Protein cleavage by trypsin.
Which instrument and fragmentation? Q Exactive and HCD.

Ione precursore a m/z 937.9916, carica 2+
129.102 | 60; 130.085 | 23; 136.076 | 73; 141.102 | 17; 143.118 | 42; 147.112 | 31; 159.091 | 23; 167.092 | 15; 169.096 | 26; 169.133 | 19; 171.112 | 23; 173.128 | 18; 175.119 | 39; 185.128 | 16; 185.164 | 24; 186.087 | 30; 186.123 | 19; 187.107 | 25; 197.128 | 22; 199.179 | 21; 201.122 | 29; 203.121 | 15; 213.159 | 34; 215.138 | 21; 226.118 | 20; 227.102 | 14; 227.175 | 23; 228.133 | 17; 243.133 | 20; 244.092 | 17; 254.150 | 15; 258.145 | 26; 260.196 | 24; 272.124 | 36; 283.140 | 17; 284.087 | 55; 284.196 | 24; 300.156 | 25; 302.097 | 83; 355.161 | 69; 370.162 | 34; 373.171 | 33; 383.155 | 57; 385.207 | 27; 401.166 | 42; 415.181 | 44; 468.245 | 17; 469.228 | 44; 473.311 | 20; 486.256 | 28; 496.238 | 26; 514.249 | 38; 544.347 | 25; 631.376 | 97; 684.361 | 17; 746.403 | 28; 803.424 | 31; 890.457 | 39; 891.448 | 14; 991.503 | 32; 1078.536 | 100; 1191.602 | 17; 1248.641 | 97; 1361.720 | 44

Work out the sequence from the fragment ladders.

Precursor: m/z 937.9916; charge: 2+; neutral mass: 1873.969 Da.

y series | from C-terminus | start H2O + H+ (19.018):
y1 147.112: +128.094 = K
y2 260.196: +113.084 = L/I
y4 473.311: +213.115 = a mass that would fit G + R, or N + V
y5 544.347: +71.036 = A
y6 631.376: +87.029 = S
y7 746.403: +115.027 = a gap consistent with D
y8 803.424: +57.021 = G
y9 890.457: +87.033 = S
y10 991.503: +101.046 = T
y11 1078.536: +87.033 = S
y13 1248.641: +170.105 = a mass that would fit A + V, or G + L/I
y14 1361.720: +113.079 = L/I
MH+ - last y ion: 513.26 = a gap, left open

b series, read from the N-terminus, beginning at a proton (1.007):
b? 302.097: +301.090 = a mass that would fit D + W
b? 401.166: +99.069 = V
b? 514.249: +113.083 = L/I
b? 684.361: +170.112 = a mass that would fit A + V, or G + L/I

b 684.361 plus y 1248.641 differs from the neutral mass plus two protons by 57.02 = G
b 684.361 plus y 1078.536 differs from the neutral mass plus two protons by 113.09 = L/I

The steps fix [301.090 Da]VLLGLSTSG[115.027 Da]SA[213.115 Da]LK, where a mass stands for residues that they leave open. I and L are not distinguished.

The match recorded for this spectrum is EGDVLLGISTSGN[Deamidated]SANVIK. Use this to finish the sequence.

- EGD: calculated 301.091, observed 301.090
- N[Deamidated]: calculated 115.027, observed 115.027
- NV: calculated 213.111, observed 213.115
The peptide's calculated mass is 1873.963 Da.

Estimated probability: 99%
Ion assignments: 147.112 [y1], 260.196 [y2], 473.311 [y4], 544.347 [y5], 631.376 [y6], 746.403 [y7], 803.424 [y8], 890.457 [y9], 991.503 [y10], 1078.536 [y11], 1248.641 [y13], 1361.720 [y14], 302.097 [b3], 401.166 [b4], 514.249 [b5], 684.361 [b7], 129.102 [y1-18], 130.085 [y1-17], 284.087 [b3-18], 383.155 [b4-18], 496.238 [b5-18], 373.171 [a4], 486.256 [a5], 143.118 [LG-28 internal], 171.112 [LG internal], 173.128 [IS-28 internal], 185.164 [VL-28 internal], 186.087 [AN internal], 199.179 [LL-28 internal], 201.122 [IS internal], 213.159 [VL internal], 227.175 [LL internal], 258.145 [GIS internal], 272.124 [GDV internal], 284.196 [LLG internal], 385.207 [GDVL internal]